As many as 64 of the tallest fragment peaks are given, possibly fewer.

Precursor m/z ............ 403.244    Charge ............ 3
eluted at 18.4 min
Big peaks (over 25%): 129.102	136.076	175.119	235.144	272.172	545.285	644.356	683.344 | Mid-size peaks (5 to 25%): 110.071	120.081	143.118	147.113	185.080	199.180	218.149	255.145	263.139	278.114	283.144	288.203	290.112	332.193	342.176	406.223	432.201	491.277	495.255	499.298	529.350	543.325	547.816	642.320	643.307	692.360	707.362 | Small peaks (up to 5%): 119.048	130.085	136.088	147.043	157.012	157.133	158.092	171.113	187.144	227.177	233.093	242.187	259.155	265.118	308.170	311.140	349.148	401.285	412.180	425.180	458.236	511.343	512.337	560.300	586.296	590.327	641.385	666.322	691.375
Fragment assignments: y1 (175.12); y2 (272.17); y4 (458.24); y5 (586.30); y6 (683.34); y6(2+) (342.18); y7(2+) (406.22); y9(2+) (491.28); y10(2+) (547.82); b2 (227.18); y1-NH3 (158.09); y2-NH3 (255.15); y6-NH3 (666.32); a2 (199.18); int PQGE (412.18)
Possible sequences:
#1 IIGLKPQGEPR	near certain, 99%
Modifications: none | Chemical formula: C54H94N16O15 | Monoisotopic mass: 1206.7085 Da | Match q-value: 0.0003 | From protein: Sodium/potassium-transporting ATPase subunit beta-3 (ATP1B3, Q3T0C6) | Location: 178-188 | Measured neutral mass: 1206.710 Da | Stretches of unproven order: G3-L4, G8-E9

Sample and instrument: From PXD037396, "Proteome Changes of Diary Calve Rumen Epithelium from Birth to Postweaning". The material is from Bos taurus. Sample conditions: strain: Holstein; material: rumen epithelium. Digestion protease: trypsin. Acquired on Q Exactive HF with HCD.